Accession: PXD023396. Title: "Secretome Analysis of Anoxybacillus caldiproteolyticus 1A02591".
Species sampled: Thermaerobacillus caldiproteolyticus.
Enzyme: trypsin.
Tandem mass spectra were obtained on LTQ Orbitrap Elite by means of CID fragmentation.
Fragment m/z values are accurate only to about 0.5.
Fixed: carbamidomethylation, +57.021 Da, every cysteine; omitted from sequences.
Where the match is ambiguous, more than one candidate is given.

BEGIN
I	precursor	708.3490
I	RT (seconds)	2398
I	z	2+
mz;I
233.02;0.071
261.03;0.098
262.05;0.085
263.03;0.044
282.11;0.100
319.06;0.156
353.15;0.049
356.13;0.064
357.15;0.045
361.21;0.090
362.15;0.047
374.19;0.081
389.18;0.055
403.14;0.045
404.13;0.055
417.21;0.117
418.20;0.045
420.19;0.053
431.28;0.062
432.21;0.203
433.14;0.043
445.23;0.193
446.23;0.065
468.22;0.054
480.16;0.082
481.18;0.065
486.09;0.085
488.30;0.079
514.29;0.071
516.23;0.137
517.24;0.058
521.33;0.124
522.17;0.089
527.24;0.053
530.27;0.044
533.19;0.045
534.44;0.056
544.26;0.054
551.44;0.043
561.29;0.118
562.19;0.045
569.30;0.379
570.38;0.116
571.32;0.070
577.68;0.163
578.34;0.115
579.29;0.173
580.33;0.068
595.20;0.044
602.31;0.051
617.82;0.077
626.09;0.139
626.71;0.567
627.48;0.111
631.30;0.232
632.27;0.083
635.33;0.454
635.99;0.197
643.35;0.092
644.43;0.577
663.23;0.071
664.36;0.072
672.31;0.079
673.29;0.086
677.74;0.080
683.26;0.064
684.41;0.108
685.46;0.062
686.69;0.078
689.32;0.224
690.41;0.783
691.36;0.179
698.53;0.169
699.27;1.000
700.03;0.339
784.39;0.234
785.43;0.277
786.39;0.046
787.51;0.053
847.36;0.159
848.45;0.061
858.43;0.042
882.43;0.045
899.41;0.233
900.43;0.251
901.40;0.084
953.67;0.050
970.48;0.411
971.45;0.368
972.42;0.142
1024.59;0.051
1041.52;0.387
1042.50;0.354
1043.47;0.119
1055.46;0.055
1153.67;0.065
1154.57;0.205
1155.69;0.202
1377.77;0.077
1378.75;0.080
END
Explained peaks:
b2: 261.03
b3-H2O: 356.13
y3: 361.21
b3: 374.19
a4: 417.21
y4: 432.21
y4 iso1: 433.14
b4: 445.23
b4 iso1: 446.23
a5: 488.30
b5: 516.23
b5 iso1: 517.24
y5: 569.30
y5 iso1: 570.38
y11(2+): 578.34
y12(2+): 626.71
b6: 631.30
b6 iso1: 632.27
y6: 684.41
y6 iso1: 685.46
p-H2O(2+): 699.27
y7: 785.43
y7 iso1: 786.39
b8: 847.36
b8 iso1: 848.45
y8-H2O: 882.43
y8: 900.43
y8 iso1: 901.40
y9: 971.45
y9 iso1: 972.42
y10: 1042.50
y10 iso1: 1043.47
b10: 1055.46
b11: 1154.57
Leading candidate: YPLAADTN(+0.98)HAVSR
Match confidence: confident, 98%
Mods: deamidation on N8
Chemical formula: C61H94N18O21
Monoisotopic mass: 1414.6841 Da
Precursor mass error: -0.5 ppm
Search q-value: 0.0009
Source protein: Alkyl hydroperoxide reductase subunit AhpC (HNR31_000931, A0A7W0BX40)
Protein positions: 102-114
Protein's organism: Thermaerobacillus caldiproteolyticus